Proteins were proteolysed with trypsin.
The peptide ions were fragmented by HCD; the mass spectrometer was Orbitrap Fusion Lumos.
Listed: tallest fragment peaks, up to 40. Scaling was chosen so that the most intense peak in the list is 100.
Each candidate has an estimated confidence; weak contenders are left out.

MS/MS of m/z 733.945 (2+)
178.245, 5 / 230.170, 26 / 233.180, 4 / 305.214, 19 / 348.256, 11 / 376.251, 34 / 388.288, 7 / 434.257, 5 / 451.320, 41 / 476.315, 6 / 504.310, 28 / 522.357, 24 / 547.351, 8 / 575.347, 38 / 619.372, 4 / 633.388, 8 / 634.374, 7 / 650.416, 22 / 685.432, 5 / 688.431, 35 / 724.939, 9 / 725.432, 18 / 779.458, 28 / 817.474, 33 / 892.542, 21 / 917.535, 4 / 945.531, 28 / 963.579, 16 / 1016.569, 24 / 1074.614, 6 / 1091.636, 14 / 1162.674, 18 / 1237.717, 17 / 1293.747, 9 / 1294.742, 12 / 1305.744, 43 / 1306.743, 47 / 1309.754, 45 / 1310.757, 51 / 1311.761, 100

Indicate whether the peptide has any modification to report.
Yes. Mods: a TMTpro tag on the N-terminus and a TMTpro tag on K8.

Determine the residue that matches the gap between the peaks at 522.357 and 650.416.
The gap amounts to 128.059; the matching residue is glutamine (Q) at residue mass 128.059.

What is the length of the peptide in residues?
Residue count: 8.

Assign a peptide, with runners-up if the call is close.
[+304.2071]-AQALEQAK[+304.2071]
Match confidence: 99%

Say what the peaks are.
cleaved tag 305.214, a1 348.256, b1 376.251, y1 451.320, a2 476.315, b2 504.310, y2 522.357, a3 547.351, b3 575.347, y3-NH3 633.388, y3 650.416, b4 688.431, p-H2O^2 724.939, p-NH3^2 725.432, y4 779.458, b5 817.474, y5 892.542, a6 917.535, b6 945.531, y6 963.579, b7 1016.569, y7-NH3 1074.614, y7 1091.636

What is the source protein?
SPARC-related modular calcium-binding protein 1 (SMOC1, Q9H4F8), residues 100 to 107.